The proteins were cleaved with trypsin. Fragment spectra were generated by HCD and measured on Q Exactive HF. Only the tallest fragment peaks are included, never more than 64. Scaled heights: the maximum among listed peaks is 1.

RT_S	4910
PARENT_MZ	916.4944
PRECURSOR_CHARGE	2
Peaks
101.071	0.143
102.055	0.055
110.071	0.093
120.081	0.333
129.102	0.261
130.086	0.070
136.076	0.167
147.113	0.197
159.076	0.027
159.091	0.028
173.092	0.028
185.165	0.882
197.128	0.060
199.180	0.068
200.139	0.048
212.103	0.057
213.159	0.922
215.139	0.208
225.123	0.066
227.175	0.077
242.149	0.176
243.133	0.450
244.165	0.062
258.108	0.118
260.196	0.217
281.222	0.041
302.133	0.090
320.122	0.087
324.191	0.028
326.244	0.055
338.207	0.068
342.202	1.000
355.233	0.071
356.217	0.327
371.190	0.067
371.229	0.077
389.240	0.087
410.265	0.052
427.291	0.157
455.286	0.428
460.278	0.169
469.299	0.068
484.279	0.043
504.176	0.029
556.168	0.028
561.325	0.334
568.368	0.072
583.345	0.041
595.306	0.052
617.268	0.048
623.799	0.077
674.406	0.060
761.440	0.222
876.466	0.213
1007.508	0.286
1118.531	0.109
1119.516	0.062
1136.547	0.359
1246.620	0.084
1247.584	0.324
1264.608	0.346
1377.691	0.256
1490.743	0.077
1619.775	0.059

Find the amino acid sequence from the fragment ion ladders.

Converting the precursor at m/z 916.4944 (2+) to neutral mass gives 1830.974 Da.

y ladder, read from the C-terminal end, beginning with water plus a proton (19.018):
y1 147.113: +128.095 = K
y2 260.196: +113.083 = L/I
y3 389.240: +129.044 = E
y4 460.278: +71.038 = A
y5 561.325: +101.047 = T
y6 674.406: +113.081 = L/I
y7 761.440: +87.034 = S
y8 876.466: +115.026 = D
y9 1007.508: +131.042 = M
y10 1136.547: +129.039 = E
y11 1264.608: +128.061 = Q
y12 1377.691: +113.083 = L/I
Beyond the last y ion, up to the whole peptide (MH+): 454.29 = an open gap

b ions in order from the N-terminus, measured from a proton (1.007):
b2 213.159: +212.152 = a gap that may be L/I + V (this step gives no order)
b3 342.202: +129.043 = E
b4 455.286: +113.084 = L/I
b5 568.368: +113.082 = L/I

What the steps support is <gap 212.152>ELLQEMDSLTAELK; they leave the rest open. Mass does not tell L from I, so L stands for either.

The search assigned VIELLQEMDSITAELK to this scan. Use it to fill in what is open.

VI weighs 212.152, for the gap of 212.152.
The peptide's calculated mass is 1830.965 Da.

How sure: very strong
Assignments:
mz,ion
101.07,immonium Q
102.06,immonium E
129.10,y1-H2O
130.09,y1-NH3
147.11,y1
173.09,int(TA)
185.17,a2
197.13,int(IT-H2O)
199.18,int(LL-CO)
213.16,b2
215.14,int(IT)
225.12,int(IE-H2O)
227.18,int(LL)
242.15,int(LQ)
243.13,int(IE)
258.11,int(QE)
260.20,y2
302.13,int(TAE)
324.19,b3-H2O
338.21,int(IEL-H2O)
342.20,b3
355.23,int(LLQ)
356.22,int(IEL)
371.19,int(LQE)
371.23,y3-H2O
389.24,y3
427.29,a4
455.29,b4
460.28,y4
469.30,int(IELL)
484.28,int(ELLQ)
504.18,int(QEMD)
561.33,y5
568.37,b5
623.80,y11-H2O^2
674.41,y6
761.44,y7
876.47,y8
1007.51,y9
1118.53,y10-H2O
1119.52,y10-NH3
1136.55,y10
1247.58,y11-NH3
1264.61,y11
1377.69,y12